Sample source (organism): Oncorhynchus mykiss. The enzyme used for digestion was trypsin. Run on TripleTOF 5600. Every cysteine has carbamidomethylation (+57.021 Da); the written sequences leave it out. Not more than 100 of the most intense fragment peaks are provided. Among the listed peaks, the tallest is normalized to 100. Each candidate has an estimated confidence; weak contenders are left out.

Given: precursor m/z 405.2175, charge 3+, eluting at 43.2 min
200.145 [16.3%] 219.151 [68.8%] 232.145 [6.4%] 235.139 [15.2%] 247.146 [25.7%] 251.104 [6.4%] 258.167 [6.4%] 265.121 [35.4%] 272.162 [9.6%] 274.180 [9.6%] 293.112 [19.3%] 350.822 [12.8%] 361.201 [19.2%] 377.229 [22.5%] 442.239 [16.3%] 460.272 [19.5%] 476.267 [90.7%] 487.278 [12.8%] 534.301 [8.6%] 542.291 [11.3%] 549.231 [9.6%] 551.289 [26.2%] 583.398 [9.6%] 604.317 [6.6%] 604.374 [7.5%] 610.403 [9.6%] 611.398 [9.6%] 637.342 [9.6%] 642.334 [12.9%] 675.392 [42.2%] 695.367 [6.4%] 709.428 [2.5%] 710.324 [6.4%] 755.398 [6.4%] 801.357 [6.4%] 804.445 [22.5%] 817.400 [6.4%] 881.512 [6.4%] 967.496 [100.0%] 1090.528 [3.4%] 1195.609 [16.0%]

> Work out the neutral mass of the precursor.
Using (m/z − 1.00728) × 3, the mass is 1212.631 Da.

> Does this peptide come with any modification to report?
No, none.

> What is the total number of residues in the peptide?
Peptide length = 10 residues.

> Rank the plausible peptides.
FVYEAKPFGR (0.99)

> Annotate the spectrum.
* 967.496 = y8
* 476.267 = y4
* 219.151 = a2
* 675.392 = y6
* 247.146 = b2
* 804.445 = y7
* 361.201 = y3-H2O
* 604.374 = y5
* 232.145 = y2